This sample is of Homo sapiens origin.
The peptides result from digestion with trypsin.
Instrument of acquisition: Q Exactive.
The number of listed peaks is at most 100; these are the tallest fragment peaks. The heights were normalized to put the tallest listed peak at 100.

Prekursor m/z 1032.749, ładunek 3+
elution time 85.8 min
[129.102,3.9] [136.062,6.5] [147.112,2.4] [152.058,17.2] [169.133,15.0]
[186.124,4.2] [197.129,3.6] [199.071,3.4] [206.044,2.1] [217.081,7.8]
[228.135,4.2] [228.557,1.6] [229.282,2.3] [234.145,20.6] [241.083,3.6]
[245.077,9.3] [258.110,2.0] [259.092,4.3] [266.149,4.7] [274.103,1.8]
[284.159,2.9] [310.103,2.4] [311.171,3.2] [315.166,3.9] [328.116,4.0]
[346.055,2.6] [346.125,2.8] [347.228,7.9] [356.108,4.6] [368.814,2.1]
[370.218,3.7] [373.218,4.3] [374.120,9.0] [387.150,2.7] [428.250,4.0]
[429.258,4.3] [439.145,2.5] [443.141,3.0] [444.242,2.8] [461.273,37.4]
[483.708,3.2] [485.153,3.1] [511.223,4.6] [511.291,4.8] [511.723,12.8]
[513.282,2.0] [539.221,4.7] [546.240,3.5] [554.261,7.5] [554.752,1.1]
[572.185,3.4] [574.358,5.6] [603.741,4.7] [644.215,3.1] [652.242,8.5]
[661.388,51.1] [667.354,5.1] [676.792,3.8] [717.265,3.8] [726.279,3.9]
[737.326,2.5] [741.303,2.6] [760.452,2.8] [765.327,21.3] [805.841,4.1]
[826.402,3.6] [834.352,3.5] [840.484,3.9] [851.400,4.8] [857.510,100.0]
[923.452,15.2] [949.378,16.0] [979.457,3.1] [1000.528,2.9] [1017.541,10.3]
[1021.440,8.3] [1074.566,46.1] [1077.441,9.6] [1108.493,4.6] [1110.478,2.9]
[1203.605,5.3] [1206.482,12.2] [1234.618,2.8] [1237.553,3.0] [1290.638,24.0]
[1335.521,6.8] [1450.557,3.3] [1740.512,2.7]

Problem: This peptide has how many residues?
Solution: Length: 26 residues.

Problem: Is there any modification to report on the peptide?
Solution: Yes. To report: phosphorylation on S4, phosphorylation on S7 and carbamidomethylation on C18.

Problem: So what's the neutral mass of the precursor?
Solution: M = (m/z − 1.00728) × 3 = 3095.225 Da.

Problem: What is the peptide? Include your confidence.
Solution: NVRS(ph)DIS(ph)DQEEDEESEGC(cam)PVSINLSK
ID confidence: 0.99
Could also be: none

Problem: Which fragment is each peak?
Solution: y1-H2O = 129.102, y1 = 147.112, int(PV-CO) = 169.133, a2 = 186.124, int(PV) = 197.129, int(ES-H2O) = 199.071, int(ES) = 217.081, int(IN) = 228.135, y2 = 234.145, int(EE-H2O) = 241.083, int(ED) = 245.077, int(QE) = 258.110, int(EE) = 259.092, int(PVS-H2O) = 266.149, int(SEG) = 274.103, int(PVS) = 284.159, int(SIN) = 315.166, int(EES-H2O) = 328.116, int(EES) = 346.125, y3 = 347.228, int(EED-H2O) = 356.108, b3 = 370.218, int(EED) = 374.120, int(QEE) = 387.150, int(SINL) = 428.250, y8^2 = 429.258, y4-NH3 = 444.242, y4 = 461.273, int(PVSIN) = 511.291, b9-H3PO4^2 = 539.221, b5-H3PO4 = 554.261, y5 = 574.358, b10-H3PO4^2 = 603.741, b10-NH3^2 = 644.215, b5 = 652.242, y6 = 661.388, b6-H3PO4 = 667.354, b11^2 = 717.265, y7 = 760.452, b6 = 765.327, b7-H3PO4 = 834.352, y8-NH3 = 840.484, y8 = 857.510, b8-H3PO4 = 949.378, y9-NH3 = 1000.528, y9 = 1017.541, y10 = 1074.566, b9-H3PO4 = 1077.441, y11 = 1203.605, b10-H3PO4 = 1206.482, y12 = 1290.638, b11-H3PO4 = 1335.521, b12-H3PO4 = 1450.557